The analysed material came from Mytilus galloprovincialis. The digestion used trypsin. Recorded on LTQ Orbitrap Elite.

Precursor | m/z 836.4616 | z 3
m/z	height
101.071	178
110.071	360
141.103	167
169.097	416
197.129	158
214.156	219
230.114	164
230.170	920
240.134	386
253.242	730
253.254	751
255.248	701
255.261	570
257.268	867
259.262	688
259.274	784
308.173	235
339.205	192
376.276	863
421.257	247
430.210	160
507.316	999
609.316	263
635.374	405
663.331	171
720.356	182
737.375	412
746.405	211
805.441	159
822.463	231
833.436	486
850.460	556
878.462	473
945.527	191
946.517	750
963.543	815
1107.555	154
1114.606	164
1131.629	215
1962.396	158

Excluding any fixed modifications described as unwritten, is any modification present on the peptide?
Yes, it carries a TMT 6/10/11-plex tag on K21.

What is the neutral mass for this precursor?
From (m/z − 1.00728) × 3 we get 2506.363 Da.

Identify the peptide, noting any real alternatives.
{"QLMGIHGLLPAAVVTQDQQMK[TMT6plex]": 0.99}

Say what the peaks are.
y_1 at 376.276; y_2 at 507.316; y_3 at 635.374; y_5 at 878.462; b_4 at 430.210; b_7 at 737.375; b_8 at 850.460; b_9 at 963.543; b_11 at 1131.629; y_4-NH3 at 746.405; b_6-NH3 at 663.331; b_8-NH3 at 833.436; b_9-H2O at 945.527; b_9-NH3 at 946.517; b_11-NH3 at 1114.606; a_1 at 101.071; a_2 at 214.156; a_8 at 822.463; internal-PA-CO at 141.103; internal-PA at 169.097; internal-TQ at 230.114; internal-PAA at 240.134; internal-GIH at 308.173; internal-PAAV at 339.205; internal-IHGL at 421.257; Imm-H at 110.071; intact tag at 230.170

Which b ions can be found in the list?
b4, b7, b8, b9 and b11.

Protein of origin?
Malic enzyme (MGAL_10B040490, A0A8B6DP52), residues 76 to 96.

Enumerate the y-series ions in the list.
y1, y2, y3 and y5.

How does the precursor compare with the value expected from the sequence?
The calculated m/z equals 836.4607; accordingly, the error equals +1.1 ppm.